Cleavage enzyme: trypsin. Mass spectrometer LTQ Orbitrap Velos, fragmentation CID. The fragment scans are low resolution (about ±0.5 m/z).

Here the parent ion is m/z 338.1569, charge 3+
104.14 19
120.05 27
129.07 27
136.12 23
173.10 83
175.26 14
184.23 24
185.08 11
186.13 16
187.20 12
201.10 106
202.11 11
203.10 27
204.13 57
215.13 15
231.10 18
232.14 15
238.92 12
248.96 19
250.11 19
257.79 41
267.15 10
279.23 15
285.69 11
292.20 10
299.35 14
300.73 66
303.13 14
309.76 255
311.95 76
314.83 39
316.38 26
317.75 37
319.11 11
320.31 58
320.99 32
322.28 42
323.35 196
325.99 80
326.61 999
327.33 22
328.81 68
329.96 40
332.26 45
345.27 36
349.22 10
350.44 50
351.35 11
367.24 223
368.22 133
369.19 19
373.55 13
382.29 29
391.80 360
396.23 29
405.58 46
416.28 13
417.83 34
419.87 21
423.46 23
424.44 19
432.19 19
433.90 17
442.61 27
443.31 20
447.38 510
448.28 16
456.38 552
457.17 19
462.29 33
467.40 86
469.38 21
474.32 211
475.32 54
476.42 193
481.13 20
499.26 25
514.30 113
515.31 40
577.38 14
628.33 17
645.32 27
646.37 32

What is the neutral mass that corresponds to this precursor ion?
Evaluating 3 × (m/z − 1.00728) gives 1011.449 Da.

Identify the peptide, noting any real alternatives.
TEHMFYGK - near certain

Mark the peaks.
120.05  imm(F)
136.12  imm(Y)
203.10  a2
204.13  y2
257.79  y4^2
323.35  y5^2
367.24  y3
391.80  y6^2
447.38  y7-H2O^2
456.38  y7^2
499.26  b4
514.30  y4
515.31  y4 M+1
645.32  y5
646.37  b5

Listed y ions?
y2, y3, y4, y5, y6 and y7.

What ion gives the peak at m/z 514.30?
Ion y4 is the peak at m/z 514.30: the last 4 residues (FYGK), charge 1+.